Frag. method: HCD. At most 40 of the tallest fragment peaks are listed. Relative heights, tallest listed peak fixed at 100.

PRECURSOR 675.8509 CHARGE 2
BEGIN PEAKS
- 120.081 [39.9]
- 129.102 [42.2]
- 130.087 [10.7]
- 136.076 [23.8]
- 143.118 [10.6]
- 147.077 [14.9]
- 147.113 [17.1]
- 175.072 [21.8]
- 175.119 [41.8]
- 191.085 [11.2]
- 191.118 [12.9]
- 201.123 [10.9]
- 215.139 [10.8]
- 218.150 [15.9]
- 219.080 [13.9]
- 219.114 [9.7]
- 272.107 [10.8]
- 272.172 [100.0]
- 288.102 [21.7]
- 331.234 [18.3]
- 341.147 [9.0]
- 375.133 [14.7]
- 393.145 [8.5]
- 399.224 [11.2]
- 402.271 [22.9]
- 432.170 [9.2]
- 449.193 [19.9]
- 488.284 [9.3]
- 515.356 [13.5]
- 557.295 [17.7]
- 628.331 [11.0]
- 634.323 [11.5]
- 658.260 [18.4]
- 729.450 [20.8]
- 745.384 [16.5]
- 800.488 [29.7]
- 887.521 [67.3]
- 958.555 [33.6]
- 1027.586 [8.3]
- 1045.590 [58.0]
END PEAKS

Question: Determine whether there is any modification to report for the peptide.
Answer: No, there is none to report.

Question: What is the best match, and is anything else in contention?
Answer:
* SSMSASADVLALAK, probability 99%

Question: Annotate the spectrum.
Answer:
147.113,y1
218.150,y2
331.234,y3
402.271,y4
515.356,y5
729.450,y7
800.488,y8
887.521,y9
958.555,y10
1045.590,y11
175.072,b2
393.145,b4
129.102,y1-H2O
130.087,y1-NH3
201.123,y2-NH3
1027.586,y11-H2O
288.102,b3-H2O
375.133,b4-H2O
147.077,a2
191.085,int. SM-CO
219.080,int. SM
399.224,int. ADVL

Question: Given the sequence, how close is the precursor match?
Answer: The theoretical value, m/z 675.8503, yields a relative error of +0.9 ppm.

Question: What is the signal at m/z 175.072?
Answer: m/z 175.072 corresponds to b2, i.e. the first 2 residues (SS), charge 1+.

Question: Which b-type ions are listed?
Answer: b2 and b4.